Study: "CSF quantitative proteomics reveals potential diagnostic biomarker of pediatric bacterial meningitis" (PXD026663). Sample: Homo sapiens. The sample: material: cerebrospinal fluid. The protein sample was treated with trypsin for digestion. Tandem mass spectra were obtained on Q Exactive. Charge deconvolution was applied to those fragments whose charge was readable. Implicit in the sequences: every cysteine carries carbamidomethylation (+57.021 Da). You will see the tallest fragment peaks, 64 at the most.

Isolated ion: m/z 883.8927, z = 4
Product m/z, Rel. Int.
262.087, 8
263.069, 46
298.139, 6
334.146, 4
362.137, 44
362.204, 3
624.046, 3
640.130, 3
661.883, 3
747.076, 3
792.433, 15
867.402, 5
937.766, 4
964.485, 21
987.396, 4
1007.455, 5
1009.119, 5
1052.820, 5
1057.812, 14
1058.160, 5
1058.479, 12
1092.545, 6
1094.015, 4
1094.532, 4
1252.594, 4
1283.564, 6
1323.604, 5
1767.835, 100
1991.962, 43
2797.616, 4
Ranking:
  M(ox)DVFSQNMFCAGHPSLKQDACQGDSGGVFAVR | 0.90
Monoisotopic mass: 3531.5428 Da
Precursor error: -0.3 ppm
Share of listed intensity explained: 52%
Source protein: Complement C1r subcomponent (C1R, P00736)
Location: 630-661
Taxon: Homo sapiens
Order taken from the database: M1-D2, F4-H13, P14-D19, G23-D24, S25-R32
Labelled peaks: b2 = 263.069, b3 = 362.137, y19 = 1991.962, y10 = 964.485, y8 = 792.433, y29³⁺ = 1057.812, y11 = 1092.545, b3-CH4SO = 298.139, y13 = 1323.604, y12 = 1252.594, a3 = 334.146